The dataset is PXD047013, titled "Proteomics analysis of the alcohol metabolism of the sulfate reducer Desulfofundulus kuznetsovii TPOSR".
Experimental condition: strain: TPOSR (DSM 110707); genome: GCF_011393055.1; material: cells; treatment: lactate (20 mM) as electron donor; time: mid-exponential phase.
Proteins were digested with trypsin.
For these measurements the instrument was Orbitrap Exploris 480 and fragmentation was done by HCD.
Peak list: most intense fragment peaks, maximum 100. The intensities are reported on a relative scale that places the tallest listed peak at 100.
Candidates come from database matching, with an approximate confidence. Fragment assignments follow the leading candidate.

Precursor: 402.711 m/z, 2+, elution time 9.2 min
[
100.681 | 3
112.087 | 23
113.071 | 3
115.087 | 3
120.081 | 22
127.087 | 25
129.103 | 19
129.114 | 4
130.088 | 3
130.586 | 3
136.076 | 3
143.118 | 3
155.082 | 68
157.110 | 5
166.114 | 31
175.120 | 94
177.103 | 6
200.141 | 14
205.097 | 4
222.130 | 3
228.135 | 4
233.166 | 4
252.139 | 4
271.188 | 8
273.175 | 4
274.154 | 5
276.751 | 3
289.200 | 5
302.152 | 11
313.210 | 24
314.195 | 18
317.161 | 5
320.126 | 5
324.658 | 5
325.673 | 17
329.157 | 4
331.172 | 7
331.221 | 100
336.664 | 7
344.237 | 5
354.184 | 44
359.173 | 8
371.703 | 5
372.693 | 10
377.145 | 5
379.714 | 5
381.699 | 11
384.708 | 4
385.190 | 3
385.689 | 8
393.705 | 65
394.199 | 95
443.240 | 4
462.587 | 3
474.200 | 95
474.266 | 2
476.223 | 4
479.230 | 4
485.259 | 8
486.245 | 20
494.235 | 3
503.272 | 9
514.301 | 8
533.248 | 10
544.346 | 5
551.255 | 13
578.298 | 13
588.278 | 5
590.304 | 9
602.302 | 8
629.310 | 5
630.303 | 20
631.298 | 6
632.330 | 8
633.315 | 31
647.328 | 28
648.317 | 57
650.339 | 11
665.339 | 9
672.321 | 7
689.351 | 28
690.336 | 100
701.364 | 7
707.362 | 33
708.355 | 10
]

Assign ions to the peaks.
175.120 y1
331.221 y2
503.272 y4
252.139 y4++
650.339 y5
325.673 y5++
707.362 y6
354.184 y6++
155.082 b2
302.152 b3
359.173 b4
474.200 b5
630.303 b6
157.110 y1-H2O
313.210 y2-H2O
314.195 y2-NH3
485.259 y4-H2O
486.245 y4-NH3
632.330 y5-H2O
633.315 y5-NH3
317.161 y5-NH3++
689.351 y6-H2O
690.336 y6-NH3
127.087 a2
274.154 a3
602.302 a6
393.705 p-H2O++
394.199 p-NH3++
177.103 int. GF-CO
205.097 int. GF
320.126 int. FGD
329.157 int. GDR
377.145 int. GFGD
112.087 immonium R-NH3
120.081 immonium F
129.114 immonium R

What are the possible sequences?
PGFGDRR
How sure: confident, 98%

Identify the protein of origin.
Chaperonin GroEL (groL, A0A6N7INE3, Desulfofundulus thermobenzoicus), residues 278 to 284 (shared; other genes: 1).